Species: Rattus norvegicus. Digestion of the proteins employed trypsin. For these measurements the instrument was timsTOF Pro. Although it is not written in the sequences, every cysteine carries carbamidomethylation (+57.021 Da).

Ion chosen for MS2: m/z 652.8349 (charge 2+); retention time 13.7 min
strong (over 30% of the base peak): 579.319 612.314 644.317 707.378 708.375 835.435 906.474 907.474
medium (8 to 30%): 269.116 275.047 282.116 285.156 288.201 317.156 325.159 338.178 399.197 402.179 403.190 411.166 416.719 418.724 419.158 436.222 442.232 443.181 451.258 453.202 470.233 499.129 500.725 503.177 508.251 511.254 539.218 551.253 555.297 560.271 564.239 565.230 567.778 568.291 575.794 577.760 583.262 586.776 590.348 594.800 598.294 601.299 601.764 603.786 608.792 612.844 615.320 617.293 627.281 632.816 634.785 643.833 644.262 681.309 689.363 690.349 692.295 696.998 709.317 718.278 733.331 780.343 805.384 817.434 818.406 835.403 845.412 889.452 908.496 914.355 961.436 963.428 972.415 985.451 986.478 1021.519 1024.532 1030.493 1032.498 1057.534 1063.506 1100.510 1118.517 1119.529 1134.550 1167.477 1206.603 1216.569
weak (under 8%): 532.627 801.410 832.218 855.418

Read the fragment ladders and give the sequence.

The neutral mass is 1303.655 Da for the 2+ precursor at m/z 652.8349.

y-ion series, C-terminus onward, starting at 19.018 (water plus a proton):
y2 288.201: +269.183 = a gap consistent with L/I + R
y3 451.258: +163.057 = Y
y4 579.319: +128.061 = Q
y5 707.378: +128.059 = Q
y6 835.435: +128.057 = Q
y7 906.474: +71.039 = A
y9 1134.550: +228.076 = a gap consistent with M + P, or N + N
Interval from the last y ion to the full peptide (MH+): 170.11 = a gap consistent with A + V, or G + L/I

Series: b; read from: N-terminus; start: a proton (1.007):
b? 285.156: +284.149 = a gap consistent with Q + R
b? 399.197: +114.041 = N
b? 470.233: +71.036 = A
b? 598.294: +128.061 = Q

Across the two ladders, b 285.156 to the complement of y 1134.550: 114.04 = N

Reading, N- to C-terminus: [gap 170.11]NNAQQQY[gap 269.183] (unresolved stretches are given as masses).

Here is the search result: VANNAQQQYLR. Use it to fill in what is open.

170.11 Da is VA, whose residues add up to 170.106.
269.183 Da is LR, whose residues add up to 269.185.
The whole peptide comes to 1303.663 Da, against 1303.655 measured.

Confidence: 0.99
Fragment ions: {"288.201": "y2", "451.258": "y3", "579.319": "y4", "707.378": "y5", "835.435": "y6", "906.474": "y7", "1134.550": "y9", "567.778": "y9^2", "285.156": "b3", "399.197": "b4", "470.233": "b5", "598.294": "b6", "690.349": "y5-17", "818.406": "y6-17", "889.452": "y7-17", "594.800": "y10-17^2", "453.202": "b5-17", "709.317": "b7-17", "643.833": "prec-18^2", "644.317": "prec-17^2", "907.474": "y7 iso1"}